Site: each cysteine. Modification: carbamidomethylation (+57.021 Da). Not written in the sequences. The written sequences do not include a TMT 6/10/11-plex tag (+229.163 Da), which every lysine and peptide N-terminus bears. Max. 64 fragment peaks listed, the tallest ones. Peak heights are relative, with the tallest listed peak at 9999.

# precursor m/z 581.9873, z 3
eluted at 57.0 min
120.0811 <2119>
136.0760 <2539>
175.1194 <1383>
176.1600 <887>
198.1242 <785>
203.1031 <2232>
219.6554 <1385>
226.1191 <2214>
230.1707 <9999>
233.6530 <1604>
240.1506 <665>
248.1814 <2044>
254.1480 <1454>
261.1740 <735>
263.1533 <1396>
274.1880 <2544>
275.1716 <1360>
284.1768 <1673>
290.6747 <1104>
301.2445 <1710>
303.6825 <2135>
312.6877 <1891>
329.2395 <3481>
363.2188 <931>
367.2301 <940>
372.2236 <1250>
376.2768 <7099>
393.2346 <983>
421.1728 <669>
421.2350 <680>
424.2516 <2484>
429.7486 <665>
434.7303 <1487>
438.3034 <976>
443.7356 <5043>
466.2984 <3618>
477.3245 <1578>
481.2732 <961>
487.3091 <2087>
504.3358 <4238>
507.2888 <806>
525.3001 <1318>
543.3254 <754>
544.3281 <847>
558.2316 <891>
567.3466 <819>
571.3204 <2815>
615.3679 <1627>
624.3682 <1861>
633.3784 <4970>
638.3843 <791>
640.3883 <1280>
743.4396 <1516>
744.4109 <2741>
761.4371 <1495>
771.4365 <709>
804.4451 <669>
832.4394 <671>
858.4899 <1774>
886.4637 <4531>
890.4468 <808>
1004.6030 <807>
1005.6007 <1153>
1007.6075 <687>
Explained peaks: 376.2768 y1 +K, 504.3358 y2 +Q, 633.3784 y3 +E, 761.4371 y4 +Q, 858.4899 y5 +P, 429.7486 y5++, 329.2395 b1 +V, 466.2984 b2 +H, 233.6530 b2++, 567.3466 b3 +T, 284.1768 b3++, 624.3682 b4 +G, 312.6877 b4++, 771.4365 b5 +F, 886.4637 b6 +D, 443.7356 b6++, 487.3091 y2-NH3, 615.3679 y3-H2O, 744.4109 y4-NH3, 421.2350 y5-NH3++, 275.1716 b3-H2O++, 303.6825 b4-H2O++, 434.7303 b6-H2O++, 301.2445 a1, 438.3034 a2, 743.4396 a5, 198.1242 int(PQ-CO), 226.1191 int(PQ), 421.1728 int(TGFD), 120.0811 imm F, 230.1707 tag ion
Matches: {"VHTGFDPQEQK": "99%"}
Calculated monoisotopic mass: 1742.9357 Da | Error: +2.5 ppm | Share of listed intensity explained: 65% | Bonds covered: 10 of 10 | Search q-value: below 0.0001 | Protein: Serine/threonine-protein kinase PAK 5 (Pak5, Q8C015) | Location: 21-31 | Species: Mus musculus | Measured neutral mass: 1742.940 Da

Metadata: The sample analysed here came from Mus musculus. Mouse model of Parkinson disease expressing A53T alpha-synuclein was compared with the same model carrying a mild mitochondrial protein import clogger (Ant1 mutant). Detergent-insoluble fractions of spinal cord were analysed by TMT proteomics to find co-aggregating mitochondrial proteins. Conditions of this sample: material: spinal cord, Triton X-100 insoluble fraction; extract: 0.5% Triton X-100 insoluble fraction. Proteins were cut into peptides with trypsin. Mass spectrometer: Orbitrap Fusion Lumos.